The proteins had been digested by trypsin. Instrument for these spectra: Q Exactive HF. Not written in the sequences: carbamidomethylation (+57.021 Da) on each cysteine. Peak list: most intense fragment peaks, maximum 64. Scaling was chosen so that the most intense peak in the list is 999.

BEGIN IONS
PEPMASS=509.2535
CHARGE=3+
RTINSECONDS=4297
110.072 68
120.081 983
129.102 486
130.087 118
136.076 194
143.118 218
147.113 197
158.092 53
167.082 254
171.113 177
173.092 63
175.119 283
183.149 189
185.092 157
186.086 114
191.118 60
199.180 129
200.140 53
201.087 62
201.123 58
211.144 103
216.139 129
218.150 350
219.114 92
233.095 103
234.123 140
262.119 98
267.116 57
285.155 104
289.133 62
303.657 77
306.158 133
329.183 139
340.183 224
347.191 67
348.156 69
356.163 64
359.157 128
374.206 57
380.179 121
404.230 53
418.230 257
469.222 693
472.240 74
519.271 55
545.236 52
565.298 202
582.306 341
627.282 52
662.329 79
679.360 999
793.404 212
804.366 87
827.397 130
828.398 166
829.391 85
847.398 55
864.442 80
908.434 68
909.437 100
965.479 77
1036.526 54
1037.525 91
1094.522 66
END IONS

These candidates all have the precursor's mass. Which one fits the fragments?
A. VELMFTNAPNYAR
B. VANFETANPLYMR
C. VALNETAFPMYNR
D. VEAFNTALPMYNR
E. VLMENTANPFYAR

B
b and y ions that find a matching peak: 1 for A, 13 for B, 3 for C, 4 for D and 1 for E.

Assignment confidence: 99%
Peak identities:
| m/z | ion |
|---|---|
| 679.360 | y5 |
| 120.081 | immonium F |
| 469.222 | y3 |
| 582.306 | y4 |
| 175.119 | y1 |
| 340.183 | y5^2 |
| 143.118 | a2 |
| 793.404 | y6 |
| 136.076 | immonium Y |
| 183.149 | int(PL-CO) |
| 171.113 | b2 |
| 234.123 | int(NF-CO) |
| 306.158 | y2 |
| 186.086 | int(AN) |
| 285.155 | b3 |
| 211.144 | int(PL) |
| 262.119 | int(NF) |
| 829.391 | b8-H2O |
| 864.442 | y7 |
| 662.329 | y5-NH3 |
| 965.479 | y8 |
| 1094.522 | y9 |
| 173.092 | int(TA) |
| 289.133 | y2-NH3 |
| 374.206 | int(PLY) |
| 847.398 | b8 |
| 158.092 | y1-NH3 |
Likely interfering peptide: EMLIKDDLFAEAK [z=3] - y1 147.113, y2 218.150, y3 347.191, y4 418.230, y5 565.298, y8 908.434, y9 1036.526